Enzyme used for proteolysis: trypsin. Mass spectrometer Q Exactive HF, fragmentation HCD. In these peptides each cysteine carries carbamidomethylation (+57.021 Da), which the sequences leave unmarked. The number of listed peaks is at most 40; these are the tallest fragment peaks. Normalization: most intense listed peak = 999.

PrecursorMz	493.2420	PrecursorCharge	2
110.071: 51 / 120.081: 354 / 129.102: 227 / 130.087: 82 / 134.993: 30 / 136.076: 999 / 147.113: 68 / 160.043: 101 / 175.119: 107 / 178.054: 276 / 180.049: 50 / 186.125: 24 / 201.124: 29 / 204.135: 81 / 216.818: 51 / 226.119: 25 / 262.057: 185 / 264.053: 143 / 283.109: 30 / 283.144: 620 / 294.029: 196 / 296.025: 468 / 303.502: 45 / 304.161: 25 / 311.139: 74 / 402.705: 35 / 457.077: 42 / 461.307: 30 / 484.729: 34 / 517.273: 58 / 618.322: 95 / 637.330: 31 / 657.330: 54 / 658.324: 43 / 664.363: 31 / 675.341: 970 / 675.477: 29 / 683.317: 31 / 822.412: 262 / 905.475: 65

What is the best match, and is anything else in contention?
YFGTNVER
Reliability: 99%

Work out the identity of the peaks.
| m/z | ion |
|---|---|
| 120.08 | Imm-F |
| 136.08 | Imm-Y |
| 175.12 | y1 |
| 283.14 | a2 |
| 304.16 | y2 |
| 311.14 | b2 |
| 402.71 | y7-H2O(2+) |
| 484.73 | precursor-NH3(2+) |
| 517.27 | y4 |
| 618.32 | y5 |
| 657.33 | y6-H2O |
| 675.34 | y6 |
| 822.41 | y7 |

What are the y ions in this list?
y1, y2, y4, y5, y6 and y7.